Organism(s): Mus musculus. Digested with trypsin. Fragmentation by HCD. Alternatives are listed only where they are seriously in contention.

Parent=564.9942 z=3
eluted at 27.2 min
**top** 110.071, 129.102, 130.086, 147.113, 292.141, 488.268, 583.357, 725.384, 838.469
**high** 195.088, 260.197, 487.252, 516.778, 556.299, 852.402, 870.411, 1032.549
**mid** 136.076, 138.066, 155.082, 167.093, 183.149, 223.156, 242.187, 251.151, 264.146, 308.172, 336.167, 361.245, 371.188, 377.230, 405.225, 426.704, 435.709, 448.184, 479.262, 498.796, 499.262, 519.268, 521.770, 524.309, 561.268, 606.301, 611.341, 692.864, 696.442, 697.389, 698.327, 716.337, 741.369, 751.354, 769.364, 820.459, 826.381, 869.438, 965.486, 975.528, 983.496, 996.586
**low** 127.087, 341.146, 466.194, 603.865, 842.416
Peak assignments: 147.113 y1+ | 129.102 y1-H2O+ | 130.086 y1-NH3+ | 583.357 b5+ | 487.252 y4+ | 697.389 y6+ | 696.442 b6+ | 498.796 b9++ | 869.438 y8+ | 996.586 b9+ | 603.865 b11++ | 341.146 internal-PNE
Proposed sequence: VRLVDIKGDPIPNEK, 0.90
Modified residues: none; Formula: C75H129N21O23; Monoisotopic mass: 1691.9570 Da; Error: +2.2 ppm; Protein: Murinoglobulin-1 (Mug1, P28665); Position in protein: 359-373; Organism: Mus musculus; Residues the ladder does not order: V1-D5, G8-D9, P10-I11, P12-E14